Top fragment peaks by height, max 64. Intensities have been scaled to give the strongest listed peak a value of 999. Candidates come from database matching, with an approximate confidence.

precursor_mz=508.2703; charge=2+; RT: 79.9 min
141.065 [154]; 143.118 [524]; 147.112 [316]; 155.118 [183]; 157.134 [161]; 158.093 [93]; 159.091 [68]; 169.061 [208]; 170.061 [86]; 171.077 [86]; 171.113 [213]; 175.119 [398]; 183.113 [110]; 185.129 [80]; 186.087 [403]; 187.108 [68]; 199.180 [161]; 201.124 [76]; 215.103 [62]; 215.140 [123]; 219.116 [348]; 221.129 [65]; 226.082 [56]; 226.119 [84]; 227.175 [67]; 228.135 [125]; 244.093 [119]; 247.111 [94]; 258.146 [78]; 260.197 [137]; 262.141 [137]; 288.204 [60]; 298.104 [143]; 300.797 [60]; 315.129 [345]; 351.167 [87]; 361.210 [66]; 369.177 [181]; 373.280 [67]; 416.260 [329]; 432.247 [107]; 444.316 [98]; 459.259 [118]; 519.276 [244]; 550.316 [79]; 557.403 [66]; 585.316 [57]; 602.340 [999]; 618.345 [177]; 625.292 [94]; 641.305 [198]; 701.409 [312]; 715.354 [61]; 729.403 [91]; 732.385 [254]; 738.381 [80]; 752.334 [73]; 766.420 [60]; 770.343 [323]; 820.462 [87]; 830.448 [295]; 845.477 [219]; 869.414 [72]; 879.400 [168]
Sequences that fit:
  ANEVWGALR [99%]
Chemical formula: C45H70N14O13; Theoretical neutral mass: 1014.5247 Da; Precursor mass error: +1.3 ppm; Bond coverage: 6 of 8; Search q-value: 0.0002; Precursor neutral mass: 1014.526 Da
Labelled peaks: 158.093 -> a2, 159.091 -> imm(W), 169.061 -> b2-NH3, 175.119 -> y1, 186.087 -> b2, 288.204 -> y2, 298.104 -> b3-NH3, 315.129 -> b3, 416.260 -> y4, 585.316 -> y5-NH3, 602.340 -> y5, 701.409 -> y6, 830.448 -> y7

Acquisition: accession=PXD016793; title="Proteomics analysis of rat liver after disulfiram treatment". Organism: Rattus norvegicus. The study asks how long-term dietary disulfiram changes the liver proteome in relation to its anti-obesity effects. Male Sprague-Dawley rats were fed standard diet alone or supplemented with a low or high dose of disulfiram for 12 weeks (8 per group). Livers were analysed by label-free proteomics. Experimental condition: strain: Sprague-Dawley; material: liver; treatment: none (standard diet alone); dose: 0 mg/kg body weight; medium: standard diet; time: 12 weeks. The peptides come from proteins digested with trypsin. The instrument in this experiment was Q Exactive; ions were fragmented by HCD.